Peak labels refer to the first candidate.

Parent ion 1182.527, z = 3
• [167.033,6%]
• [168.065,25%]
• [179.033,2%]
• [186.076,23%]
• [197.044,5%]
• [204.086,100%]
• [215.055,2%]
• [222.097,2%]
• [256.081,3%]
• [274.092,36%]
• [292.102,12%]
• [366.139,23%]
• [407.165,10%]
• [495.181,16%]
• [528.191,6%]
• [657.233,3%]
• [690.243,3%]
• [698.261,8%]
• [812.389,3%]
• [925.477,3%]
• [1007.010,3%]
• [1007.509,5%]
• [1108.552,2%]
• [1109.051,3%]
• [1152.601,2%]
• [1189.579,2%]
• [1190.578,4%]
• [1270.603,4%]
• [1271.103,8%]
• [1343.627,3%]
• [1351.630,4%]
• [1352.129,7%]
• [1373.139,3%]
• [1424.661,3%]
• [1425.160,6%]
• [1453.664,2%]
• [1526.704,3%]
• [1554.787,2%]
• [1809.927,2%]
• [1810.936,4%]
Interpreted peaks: 812.389 (y6); 925.477 (y7); 1152.601 (y9); 1007.509 (y8-NH3); 168.065 (ox HexNAc-2H2O); 186.076 (ox HexNAc-H2O); 204.086 (ox HexNAc); 274.092 (ox NeuAc-H2O); 292.102 (ox NeuAc); 366.139 (ox HexHexNAc); 528.191 (ox Hex2HexNAc); 657.233 (ox HexHexNAcNeuAc); 1007.010 (Y1++); 1108.552 (Y2++); 1189.579 (Y3++); 1270.603 (Y4++); 1351.630 (Y5++); 1809.927 (Y0); 1109.051 (Y2++ isotope); 1271.103 (Y4++ isotope); 1352.129 (Y5++ isotope); 1810.936 (Y0 isotope)
Possible sequences:
  LN[Glycan:HexNAc4Hex3Fuc1NeuAc1]DTTLQVLNTWYTK - 90%
PTMs: an N-glycan of composition HexNAc4Hex3Fuc1NeuAc1 on N2
Share of listed intensity explained: 77%
Cleavages seen: 3 of 14
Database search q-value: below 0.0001

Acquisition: Cleaved with trypsin. Fragmentation used: HCD.